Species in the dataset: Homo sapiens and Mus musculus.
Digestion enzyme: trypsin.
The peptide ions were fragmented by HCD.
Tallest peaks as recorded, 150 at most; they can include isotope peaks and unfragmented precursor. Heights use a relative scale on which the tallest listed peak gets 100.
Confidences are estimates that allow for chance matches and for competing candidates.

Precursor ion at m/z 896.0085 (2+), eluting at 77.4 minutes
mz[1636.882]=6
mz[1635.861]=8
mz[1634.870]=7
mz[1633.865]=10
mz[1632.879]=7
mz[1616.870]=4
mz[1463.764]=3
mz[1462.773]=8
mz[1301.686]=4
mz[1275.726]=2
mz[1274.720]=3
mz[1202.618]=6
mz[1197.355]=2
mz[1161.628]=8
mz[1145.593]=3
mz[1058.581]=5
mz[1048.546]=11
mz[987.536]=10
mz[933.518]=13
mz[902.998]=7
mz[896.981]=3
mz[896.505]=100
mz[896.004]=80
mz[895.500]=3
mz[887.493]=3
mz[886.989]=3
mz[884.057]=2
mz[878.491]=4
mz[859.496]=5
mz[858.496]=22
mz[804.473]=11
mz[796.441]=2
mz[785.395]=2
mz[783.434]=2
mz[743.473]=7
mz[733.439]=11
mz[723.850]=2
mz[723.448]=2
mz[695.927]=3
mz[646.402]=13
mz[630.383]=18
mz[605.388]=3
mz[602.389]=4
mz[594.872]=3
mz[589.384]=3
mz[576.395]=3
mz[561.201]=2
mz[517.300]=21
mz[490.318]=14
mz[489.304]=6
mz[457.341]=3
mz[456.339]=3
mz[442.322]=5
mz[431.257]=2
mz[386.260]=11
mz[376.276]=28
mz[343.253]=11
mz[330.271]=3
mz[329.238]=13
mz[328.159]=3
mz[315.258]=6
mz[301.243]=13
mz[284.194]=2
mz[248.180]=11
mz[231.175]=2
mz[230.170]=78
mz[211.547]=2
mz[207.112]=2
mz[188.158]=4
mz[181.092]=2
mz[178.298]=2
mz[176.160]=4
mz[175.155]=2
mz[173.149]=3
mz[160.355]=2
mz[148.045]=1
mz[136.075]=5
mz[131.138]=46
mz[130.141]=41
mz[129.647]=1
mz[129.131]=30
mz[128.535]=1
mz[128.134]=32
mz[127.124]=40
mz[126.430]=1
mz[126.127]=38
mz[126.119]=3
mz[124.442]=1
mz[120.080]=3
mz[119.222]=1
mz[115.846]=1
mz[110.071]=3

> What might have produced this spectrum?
{"(tmt)-VGMLLDEASGVNK(tmt)": "99%"}

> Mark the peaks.
126.119: tag reporter, 126.127: tag reporter, 127.124: tag reporter, 128.134: tag reporter, 129.131: tag reporter, 130.141: tag reporter, 131.138: tag reporter, 230.170: intact tag, 231.175: intact tag M+1, 301.243: a1, 329.238: b1, 376.276: y1, 386.260: b2, 489.304: a3, 490.318: y2, 517.300: b3, 589.384: y3, 602.389: a4, 630.383: b4, 646.402: y4, 733.439: y5, 743.473: b5, 804.473: y6, 858.496: b6, 859.496: b6 M+1, 896.004: precursor++, 896.505: precursor++ M+1, 933.518: y7, 987.536: b7, 1048.546: y8, 1058.581: b8, 1161.628: y9, 1202.618: b10, 1274.720: y10, 1275.726: y10 M+1, 1301.686: b11, 1462.773: y12, 1463.764: y12 M+1

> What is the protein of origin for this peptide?
Exosome complex component 10 (Exosc10, P56960, Mus musculus), residues 124 to 136.

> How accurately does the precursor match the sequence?
Using the theoretical m/z of 896.0080, one obtains an error of +0.6 ppm.